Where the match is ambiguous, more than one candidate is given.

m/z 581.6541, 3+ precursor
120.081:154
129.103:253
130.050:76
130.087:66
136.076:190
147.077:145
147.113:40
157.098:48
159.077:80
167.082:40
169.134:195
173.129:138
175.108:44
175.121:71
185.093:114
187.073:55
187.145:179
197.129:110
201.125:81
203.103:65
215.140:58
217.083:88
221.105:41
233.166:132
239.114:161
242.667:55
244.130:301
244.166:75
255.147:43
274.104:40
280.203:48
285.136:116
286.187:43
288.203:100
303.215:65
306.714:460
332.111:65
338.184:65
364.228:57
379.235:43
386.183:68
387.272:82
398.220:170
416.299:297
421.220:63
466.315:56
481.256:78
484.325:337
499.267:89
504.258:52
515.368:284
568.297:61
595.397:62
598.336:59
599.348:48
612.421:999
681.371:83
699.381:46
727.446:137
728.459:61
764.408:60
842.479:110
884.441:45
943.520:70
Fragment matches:
147.113	y1 +K
303.215	y2 +R
416.299	y3 +I
515.368	y4 +V
612.421	y5 +P
306.714	y5^2+
727.446	y6 +D
364.228	y6^2+
842.479	y7 +D
943.520	y8 +T
398.220	b3 +IFH
499.267	b4 +T
598.336	b5 +V
699.381	b6 +T
129.103	y1-18
130.087	y1-17
286.187	y2-17
595.397	y5-17
481.256	b4-18
681.371	b6-18
233.166	a2
169.134	internal PV-28
173.129	internal TV-28
175.108	internal TT-28
185.093	internal TT-18
197.129	internal PV
201.125	internal TV
203.103	internal TT
217.083	internal TD
221.105	internal HT-18
239.114	internal HT
285.136	internal FH
332.111	internal TDD
338.184	internal HTV
386.183	internal FHT
466.315	internal PVIR
120.081	imm F
Candidate: IFHTVTTTDDPVIRK (secure)
Modified residues: none
Molecular formula: C78H127N21O24
Explained intensity: 68%
Bonds covered: 12 of 14
Organism: Homo sapiens
Observed mass: 1741.940 Da

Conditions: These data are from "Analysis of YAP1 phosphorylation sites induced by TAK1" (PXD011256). Taxon: Homo sapiens. Sample details: strain: HEK293T; material: cells; genotype: Flag-YAP with HA-TAK1 overexpression; extract: anti-Flag immunoprecipitate (YAP). The peptides result from digestion with trypsin. Tandem mass spectra were obtained on LTQ Orbitrap Elite by means of HCD fragmentation.